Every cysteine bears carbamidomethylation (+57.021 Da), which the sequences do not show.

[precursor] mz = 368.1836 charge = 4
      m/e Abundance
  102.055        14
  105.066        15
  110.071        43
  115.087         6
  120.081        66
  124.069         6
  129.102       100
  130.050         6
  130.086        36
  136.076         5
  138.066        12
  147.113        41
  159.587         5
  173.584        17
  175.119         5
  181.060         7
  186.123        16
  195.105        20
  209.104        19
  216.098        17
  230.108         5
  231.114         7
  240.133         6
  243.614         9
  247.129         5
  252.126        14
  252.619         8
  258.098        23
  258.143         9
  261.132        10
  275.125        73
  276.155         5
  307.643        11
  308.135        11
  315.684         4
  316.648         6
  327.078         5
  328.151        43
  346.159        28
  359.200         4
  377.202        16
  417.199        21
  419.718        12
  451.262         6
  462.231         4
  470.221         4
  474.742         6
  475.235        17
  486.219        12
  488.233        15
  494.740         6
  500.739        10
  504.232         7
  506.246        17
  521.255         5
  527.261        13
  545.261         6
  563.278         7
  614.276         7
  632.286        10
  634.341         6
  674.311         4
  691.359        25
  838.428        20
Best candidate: HHAASQFGKETEK
Reliability: high, 99%
Close rivals: none found
Mods: none | Formula: C63H96N20O21 | Calculated monoisotopic mass: 1468.7059 Da | Precursor mass error: -0.4 ppm | Share of listed intensity explained: 80% | Backbone bonds with an ion: 11 of 12 | Protein: Suprabasin (SBSN, Q6UWP8) | Residues: 355-367 | Organism: Homo sapiens | Precursor neutral mass: 1468.705 Da | Specificity: one end was not made by the enzyme
Identified fragments:
- 102.055: immonium E
- 110.071: immonium H
- 120.081: immonium F
- 129.102: y(1)-H2O
- 130.086: y(1)-NH3
- 138.066: b(2)++
- 147.113: y(1)
- 173.584: b(3)++
- 186.123: int(GK)
- 209.104: b(4)++
- 216.098: int(SQ)
- 243.614: b(5)-H2O++
- 247.129: a(2)
- 252.619: b(5)++
- 258.143: y(2)-H2O
- 275.125: b(2)
- 276.155: y(2)
- 307.643: b(6)-H2O++
- 308.135: b(6)-NH3++
- 316.648: b(6)++
- 328.151: b(3)-H2O
- 346.159: b(3)
- 377.202: y(3)
- 417.199: b(4)
- 419.718: y(7)++
- 462.231: int(FGKE)
- 474.742: y(8)-H2O++
- 475.235: y(8)-NH3++
- 486.219: b(5)-H2O
- 488.233: y(4)-H2O
- 504.232: b(5)
- 506.246: y(4)
- 527.261: y(9)++
- 614.276: b(6)-H2O
- 632.286: b(6)
- 634.341: y(5)
- 691.359: y(6)
- 838.428: y(7)

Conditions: Sample from Homo sapiens. Punch biopsies homogenised in liquid nitrogen, SDC lysis with TCEP/chloroacetamide, trypsin digestion, SDB-RPS StageTip cleanup; nano-LC on C18 column (55 min gradient), Q Exactive Plus DDA with HCD, label-free MaxQuant quantification. Proteolytic enzyme: trypsin. Fragmentation = HCD.